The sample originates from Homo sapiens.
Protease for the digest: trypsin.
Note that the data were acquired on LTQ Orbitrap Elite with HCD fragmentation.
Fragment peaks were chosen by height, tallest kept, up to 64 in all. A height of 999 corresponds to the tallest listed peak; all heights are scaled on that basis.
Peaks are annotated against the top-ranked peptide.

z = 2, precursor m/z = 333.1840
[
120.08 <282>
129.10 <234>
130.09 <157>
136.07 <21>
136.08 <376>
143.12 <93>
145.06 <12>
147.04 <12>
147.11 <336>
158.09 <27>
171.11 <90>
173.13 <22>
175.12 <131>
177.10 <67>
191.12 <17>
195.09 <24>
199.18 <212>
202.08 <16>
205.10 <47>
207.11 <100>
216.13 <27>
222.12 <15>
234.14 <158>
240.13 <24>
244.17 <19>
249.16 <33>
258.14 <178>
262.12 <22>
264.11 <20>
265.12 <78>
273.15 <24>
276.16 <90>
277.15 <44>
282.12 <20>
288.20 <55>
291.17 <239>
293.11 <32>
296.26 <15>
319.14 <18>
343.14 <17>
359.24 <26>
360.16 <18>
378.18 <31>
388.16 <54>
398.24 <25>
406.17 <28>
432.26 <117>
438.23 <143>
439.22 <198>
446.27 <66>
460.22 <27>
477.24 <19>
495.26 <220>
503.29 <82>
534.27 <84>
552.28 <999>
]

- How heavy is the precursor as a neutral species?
  Evaluating 2 × (m/z − 1.00728) gives 664.353 Da.

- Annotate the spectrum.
  120.08 -> immonium F, 129.10 -> y1-H2O, 130.09 -> y1-NH3, 143.12 -> a2, 145.06 -> int GS, 147.11 -> y1, 171.11 -> b2, 177.10 -> int GF-CO, 205.10 -> int GF, 216.13 -> y2-H2O, 234.14 -> y2, 262.12 -> int GGF, 273.15 -> y3-H2O, 291.17 -> y3, 438.23 -> y4, 477.24 -> y5-H2O, 495.26 -> y5, 534.27 -> y6-H2O, 552.28 -> y6

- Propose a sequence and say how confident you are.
  LGGFGSK
Probability: 0.99